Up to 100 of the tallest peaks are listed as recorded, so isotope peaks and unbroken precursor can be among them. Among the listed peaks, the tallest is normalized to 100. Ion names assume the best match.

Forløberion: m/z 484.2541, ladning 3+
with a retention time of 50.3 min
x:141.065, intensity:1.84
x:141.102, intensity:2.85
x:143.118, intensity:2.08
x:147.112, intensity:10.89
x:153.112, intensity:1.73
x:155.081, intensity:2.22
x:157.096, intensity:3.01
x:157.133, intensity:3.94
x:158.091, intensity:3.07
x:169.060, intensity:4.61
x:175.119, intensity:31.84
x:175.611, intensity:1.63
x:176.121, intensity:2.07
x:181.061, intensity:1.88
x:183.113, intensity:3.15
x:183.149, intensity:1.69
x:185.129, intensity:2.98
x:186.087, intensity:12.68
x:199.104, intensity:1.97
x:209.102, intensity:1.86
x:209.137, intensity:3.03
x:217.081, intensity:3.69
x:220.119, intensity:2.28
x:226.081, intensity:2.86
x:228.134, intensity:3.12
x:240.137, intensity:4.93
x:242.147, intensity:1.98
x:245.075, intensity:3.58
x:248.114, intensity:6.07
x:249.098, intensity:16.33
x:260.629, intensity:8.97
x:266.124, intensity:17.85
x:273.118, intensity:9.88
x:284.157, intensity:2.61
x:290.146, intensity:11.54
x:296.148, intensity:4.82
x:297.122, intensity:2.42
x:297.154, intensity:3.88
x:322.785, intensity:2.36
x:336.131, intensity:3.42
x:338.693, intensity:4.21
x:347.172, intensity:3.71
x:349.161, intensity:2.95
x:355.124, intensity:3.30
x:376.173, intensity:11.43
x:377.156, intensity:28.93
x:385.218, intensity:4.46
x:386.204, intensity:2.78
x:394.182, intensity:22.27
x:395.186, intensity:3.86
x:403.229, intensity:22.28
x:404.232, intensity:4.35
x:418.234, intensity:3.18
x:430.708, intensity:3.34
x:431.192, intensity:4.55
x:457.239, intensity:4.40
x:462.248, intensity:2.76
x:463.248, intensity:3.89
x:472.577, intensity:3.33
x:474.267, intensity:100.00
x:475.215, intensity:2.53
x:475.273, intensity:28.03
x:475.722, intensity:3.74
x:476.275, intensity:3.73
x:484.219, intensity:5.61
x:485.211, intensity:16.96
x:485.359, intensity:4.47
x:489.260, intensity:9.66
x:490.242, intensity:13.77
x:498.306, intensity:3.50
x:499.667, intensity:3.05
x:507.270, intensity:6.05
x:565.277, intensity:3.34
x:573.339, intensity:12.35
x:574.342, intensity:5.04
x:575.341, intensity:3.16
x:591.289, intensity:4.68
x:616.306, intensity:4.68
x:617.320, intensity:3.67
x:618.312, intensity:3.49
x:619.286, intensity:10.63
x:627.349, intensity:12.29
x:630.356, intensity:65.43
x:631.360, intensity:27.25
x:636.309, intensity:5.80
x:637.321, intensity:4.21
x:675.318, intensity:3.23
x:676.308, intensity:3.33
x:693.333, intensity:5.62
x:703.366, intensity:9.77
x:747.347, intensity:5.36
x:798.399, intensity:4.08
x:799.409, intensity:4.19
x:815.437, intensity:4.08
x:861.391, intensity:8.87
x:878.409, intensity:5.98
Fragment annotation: 175.119 [y1], 290.146 [y2], 403.229 [y3], 474.267 [y4], 573.339 [y5], 630.356 [y6], 815.437 [y8], 266.124 [b2], 394.182 [b3], 507.270 [b4], 636.309 [b5], 693.333 [b6], 347.172 [b6(2+)], 878.409 [b8], 158.091 [y1-NH3], 273.118 [y2-NH3], 385.218 [y3-H2O], 386.204 [y3-NH3], 457.239 [y4-NH3], 248.114 [b2-H2O], 249.098 [b2-NH3], 376.173 [b3-H2O], 377.156 [b3-NH3], 489.260 [b4-H2O], 490.242 [b4-NH3], 619.286 [b5-NH3], 675.318 [b6-H2O], 676.308 [b6-NH3], 861.391 [b8-NH3], 430.708 [b8-H2O(2+)], 431.192 [b8-NH3(2+)], 157.096 [int GV], 157.133 [int AL-CO], 185.129 [int AL], 186.087 [int GQ], 228.134 [int GVA], 242.147 [int QI], 176.121 [y1 13C], 395.186 [b3 13C], 404.232 [y3 13C], 475.273 [y4 13C], 476.275 [y4 13C2], 574.342 [y5 13C], 575.341 [y5 13C2], 631.360 [y6 13C]
Best candidate: QHQIEGQGVALDR (confidence 0.90)
Modified residues: none; Elemental formula: C60H99N21O21; Calculated monoisotopic mass: 1449.7324 Da; Precursor mass error: +5.5 ppm; Matched intensity: 73%; Backbone bonds with an ion: 11 of 12; Order not fixed by the main ion series: Q1-H2

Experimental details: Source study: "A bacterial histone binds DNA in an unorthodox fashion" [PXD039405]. Protease for the digest: trypsin. Fragmented using HCD.